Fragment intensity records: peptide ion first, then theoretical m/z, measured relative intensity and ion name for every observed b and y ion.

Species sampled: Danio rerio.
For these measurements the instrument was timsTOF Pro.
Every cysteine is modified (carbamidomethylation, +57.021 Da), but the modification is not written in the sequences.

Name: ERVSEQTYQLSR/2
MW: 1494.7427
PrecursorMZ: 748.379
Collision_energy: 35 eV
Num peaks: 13
286.151 673 b(2)
375.235 469 y(3)
472.251 816 b(4)
503.294 224 y(4)
601.294 999 b(5)
666.357 714 y(5)
729.353 204 b(6)
767.405 489 y(6)
830.400 367 b(7)
895.463 224 y(7)
993.464 918 b(8)
1121.522 204 b(9)
1321.638 184 b(11)

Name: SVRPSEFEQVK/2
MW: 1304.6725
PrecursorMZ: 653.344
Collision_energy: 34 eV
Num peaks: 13
246.181 326 y(2)
343.209 428 b(3)
374.240 301 y(3)
503.282 423 y(4)
527.294 102 b(5)
650.351 127 y(5)
656.336 601 b(6)
779.393 235 y(6)
803.405 403 b(7)
932.447 999 b(8)
963.478 265 y(8)
1060.506 285 b(9)
1159.574 46 b(10)

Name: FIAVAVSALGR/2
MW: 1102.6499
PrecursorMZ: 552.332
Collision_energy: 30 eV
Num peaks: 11
261.160 555 b(2)
332.197 459 b(3)
345.224 289 y(3)
416.262 274 y(4)
431.265 340 b(4)
503.294 999 y(5)
601.371 429 b(6)
602.362 266 y(6)
673.399 829 y(7)
772.468 607 y(8)
843.505 400 y(9)

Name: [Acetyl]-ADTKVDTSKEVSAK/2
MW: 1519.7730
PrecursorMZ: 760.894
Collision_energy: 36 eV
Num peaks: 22
218.150 109 y(2)
229.082 195 b(2)
305.182 516 y(3)
330.130 999 b(3)
404.250 255 y(4)
458.225 168 b(4)
533.293 201 y(5)
557.293 418 b(5)
661.388 109 y(6)
672.320 212 b(6)
748.420 250 y(7)
773.368 109 b(7)
849.468 217 y(8)
860.400 71 b(8)
964.495 125 y(9)
988.495 49 b(9)
1063.563 179 y(10)
1117.537 168 b(10)
1191.658 109 y(11)
1216.606 103 b(11)
1303.638 179 b(12)
1374.675 49 b(13)

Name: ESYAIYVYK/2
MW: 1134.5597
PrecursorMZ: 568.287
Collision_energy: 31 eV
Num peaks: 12
310.176 999 y(2)
380.145 107 b(3)
409.245 410 y(3)
451.182 100 b(4)
564.266 47 b(5)
572.308 655 y(4)
685.392 642 y(5)
727.330 57 b(6)
756.429 482 y(6)
826.398 18 b(7)
919.492 39 y(7)
1006.524 98 y(8)